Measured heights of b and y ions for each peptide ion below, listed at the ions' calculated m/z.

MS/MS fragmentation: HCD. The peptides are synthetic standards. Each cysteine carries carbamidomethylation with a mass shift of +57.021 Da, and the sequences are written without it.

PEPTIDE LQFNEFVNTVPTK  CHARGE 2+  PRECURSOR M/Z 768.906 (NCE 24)
147.113 (0.040) "y1"
242.150 (0.700) "b2"
248.160 (0.030) "y2"
345.213 (1.000) "y3"
389.218 (0.100) "b3"
444.282 (0.090) "y4"
503.261 (0.040) "b4"
545.329 (0.040) "y5"
632.304 (0.070) "b5"
648.335 (0.060) "y11++"
659.372 (0.180) "y6"
712.364 (0.080) "y12++"
758.441 (0.150) "y7"
779.372 (0.030) "b6"
878.441 (0.040) "b7"
905.509 (0.230) "y8"
992.484 (0.010) "b8"
1034.552 (0.120) "y9"
1093.531 (0.030) "b9"
1148.595 (0.250) "y10"
1192.600 (0.080) "b10"
1295.663 (0.780) "y11"

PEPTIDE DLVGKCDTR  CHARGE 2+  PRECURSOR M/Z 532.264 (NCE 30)
175.119 (0.050) "y1"
229.118 (0.550) "b2"
276.167 (0.310) "y2"
328.187 (0.100) "b3"
340.163 (0.070) "y5++"
368.674 (0.290) "y6++"
391.194 (0.030) "y3"
418.208 (0.630) "y7++"
474.750 (0.210) "y8++"
551.224 (0.290) "y4"
673.334 (0.020) "b6"
679.319 (0.130) "y5"
736.341 (1.000) "y6"
788.361 (0.140) "b7"
835.409 (0.340) "y7"

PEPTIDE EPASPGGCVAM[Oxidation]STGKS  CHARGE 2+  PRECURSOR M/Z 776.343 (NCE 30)
227.103 (0.050) "b2"
234.145 (0.040) "y2"
291.166 (0.110) "y3"
298.140 (0.030) "b3"
385.172 (0.130) "b4"
392.214 (0.080) "y4"
479.246 (0.180) "y5"
584.260 (1.000) "y12++"
626.281 (0.100) "y6"
627.776 (0.220) "y13++"
697.319 (0.180) "y7"
711.821 (0.070) "y15++"
796.387 (0.060) "y8"
855.367 (0.020) "b9"
926.404 (0.020) "b10"
956.418 (0.070) "y9"
1013.439 (0.100) "y10"
1070.460 (0.160) "y11"
1167.513 (0.820) "y12"
1254.545 (0.090) "y13"
1325.582 (0.050) "y14"

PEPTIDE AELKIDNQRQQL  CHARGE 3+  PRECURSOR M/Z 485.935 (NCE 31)
132.102 (0.373) "y1"
201.087 (1.000) "b2"
260.160 (0.034) "y2"
314.171 (0.102) "b3"
388.219 (0.034) "y3"
534.793 (0.203) "b9++"
544.320 (0.373) "y4"
555.350 (0.102) "b5"
571.817 (0.424) "y9++"
598.823 (0.322) "b10++"
628.359 (0.593) "y10++"
662.852 (0.186) "b11++"
670.377 (0.153) "b6"
672.379 (0.153) "y5"
692.881 (0.085) "y11++"
784.420 (0.051) "b7"
786.422 (0.186) "y6"
901.449 (0.508) "y7"
1014.533 (0.525) "y8"
1068.580 (0.034) "b9"

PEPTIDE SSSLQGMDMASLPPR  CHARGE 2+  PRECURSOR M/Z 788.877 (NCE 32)
175.119 (0.250) "y1"
262.103 (0.070) "b3"
369.224 (0.880) "y3"
375.187 (0.040) "b4"
482.309 (0.040) "y4"
569.341 (0.180) "y5"
640.378 (0.180) "y6"
771.418 (0.270) "y7"
886.445 (0.270) "y8"
1017.486 (0.140) "y9"
1074.507 (1.000) "y10"
1202.566 (0.300) "y11"

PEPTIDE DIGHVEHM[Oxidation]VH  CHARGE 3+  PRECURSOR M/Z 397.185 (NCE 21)
156.077 (0.070) "y1"
229.118 (0.070) "b2"
384.179 (0.020) "y6++"
394.688 (0.010) "b7++"
402.181 (0.020) "y3"
423.199 (0.020) "b4"
452.708 (0.050) "y7++"
468.206 (0.020) "b8++"
481.219 (1.000) "y8++"
537.761 (0.020) "y9++"
539.240 (0.020) "y4"
668.282 (0.030) "y5"
767.350 (0.040) "y6"

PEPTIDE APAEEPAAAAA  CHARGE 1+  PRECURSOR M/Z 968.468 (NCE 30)
169.097 (0.300) "b2"
240.134 (0.420) "b3"
303.166 (0.100) "y4"
369.177 (0.280) "b4"
471.256 (1.000) "y6"
498.219 (0.800) "b5"
595.272 (0.150) "b6"
666.309 (0.450) "b7"
737.346 (0.580) "b8"
808.384 (0.420) "b9"
879.421 (0.230) "b10"